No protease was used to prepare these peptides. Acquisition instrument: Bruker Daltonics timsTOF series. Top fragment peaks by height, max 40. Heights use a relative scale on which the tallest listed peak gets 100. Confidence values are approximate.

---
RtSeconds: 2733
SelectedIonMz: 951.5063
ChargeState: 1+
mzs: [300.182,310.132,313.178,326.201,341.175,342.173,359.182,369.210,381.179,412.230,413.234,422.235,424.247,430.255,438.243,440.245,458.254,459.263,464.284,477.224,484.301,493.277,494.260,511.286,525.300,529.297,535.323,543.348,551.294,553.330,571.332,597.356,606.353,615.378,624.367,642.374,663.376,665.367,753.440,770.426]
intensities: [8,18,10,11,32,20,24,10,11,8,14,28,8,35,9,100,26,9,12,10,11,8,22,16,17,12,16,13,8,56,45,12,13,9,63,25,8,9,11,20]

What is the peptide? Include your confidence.
1) SLASVLAQY | secure

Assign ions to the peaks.
300.18  int SVL
310.13  y2
313.18  int LAQ
341.18  b4-H2O
359.18  b4
381.18  y3
430.26  a5
440.25  b5-H2O
458.25  b5
459.26  b5 isotope
477.22  y4-NH3
494.26  y4
543.35  a6
553.33  b6-H2O
571.33  b6
624.37  b7-H2O
642.37  b7
770.43  b8

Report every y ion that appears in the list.
y2, y3 and y4.

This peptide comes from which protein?
Hydroxymethylglutaryl-CoA synthase, cytoplasmic (HMGCS1, Q01581), residues 352 to 360.